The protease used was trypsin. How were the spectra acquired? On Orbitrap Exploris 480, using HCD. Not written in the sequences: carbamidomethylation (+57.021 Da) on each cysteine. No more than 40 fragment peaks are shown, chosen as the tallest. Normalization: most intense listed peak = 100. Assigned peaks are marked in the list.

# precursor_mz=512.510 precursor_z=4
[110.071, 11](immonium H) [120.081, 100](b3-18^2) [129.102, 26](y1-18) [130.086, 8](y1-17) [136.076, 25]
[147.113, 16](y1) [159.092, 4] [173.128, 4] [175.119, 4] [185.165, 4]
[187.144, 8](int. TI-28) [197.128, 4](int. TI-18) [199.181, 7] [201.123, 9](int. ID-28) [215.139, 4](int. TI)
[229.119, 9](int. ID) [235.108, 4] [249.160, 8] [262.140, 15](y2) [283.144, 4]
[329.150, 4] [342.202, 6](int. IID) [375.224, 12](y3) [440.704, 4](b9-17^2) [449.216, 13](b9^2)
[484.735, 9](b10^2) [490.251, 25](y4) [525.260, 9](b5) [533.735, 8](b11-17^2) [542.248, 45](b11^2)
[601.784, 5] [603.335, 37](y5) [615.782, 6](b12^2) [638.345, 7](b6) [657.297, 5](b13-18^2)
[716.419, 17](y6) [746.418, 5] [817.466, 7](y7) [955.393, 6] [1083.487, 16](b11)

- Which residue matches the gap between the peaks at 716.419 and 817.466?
  The spacing of 101.047 matches threonine (T), whose residue mass is 101.048.

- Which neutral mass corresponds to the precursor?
  Using (m/z − 1.00728) × 4, the mass is 2046.011 Da.

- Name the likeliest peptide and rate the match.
  1) KGAMHIGSDADFTIIDLDK - 99%

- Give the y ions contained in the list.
  y1, y2, y3, y4, y5, y6 and y7.

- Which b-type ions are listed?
  b5, b6, b9, b10, b11 and b12.

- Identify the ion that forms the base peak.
  m/z 120.081 represents b3-18^2, namely the first 3 residues (KGA), charge 2+ after loss of water.